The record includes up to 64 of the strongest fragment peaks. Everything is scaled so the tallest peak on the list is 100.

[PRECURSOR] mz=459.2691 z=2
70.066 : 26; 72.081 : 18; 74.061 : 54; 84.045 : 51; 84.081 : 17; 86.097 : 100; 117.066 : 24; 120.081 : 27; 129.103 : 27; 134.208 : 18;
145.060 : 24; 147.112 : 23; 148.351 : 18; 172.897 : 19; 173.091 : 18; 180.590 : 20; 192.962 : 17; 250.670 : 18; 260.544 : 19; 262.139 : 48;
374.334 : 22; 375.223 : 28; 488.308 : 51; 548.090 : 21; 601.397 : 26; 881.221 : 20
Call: GSTAILLDK, 0.99
Modified residues: none | Molecular formula: C40H72N10O14 | Matched intensity: 58% | Taxon: Diaphorina citri
Matched peaks: imm. T (74.06), imm. K-NH3 (84.08), imm. L/I (86.10), a2 (117.07), y1-H2O (129.10), b2 (145.06), y1 (147.11), internal-TA (173.09), y2 (262.14), y3 (375.22), y4 (488.31), y5 (601.40)

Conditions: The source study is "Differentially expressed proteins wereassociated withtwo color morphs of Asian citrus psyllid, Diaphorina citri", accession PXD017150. The sample was prepared from Diaphorina citri. Proteolysis: trypsin. MS used: Q Exactive.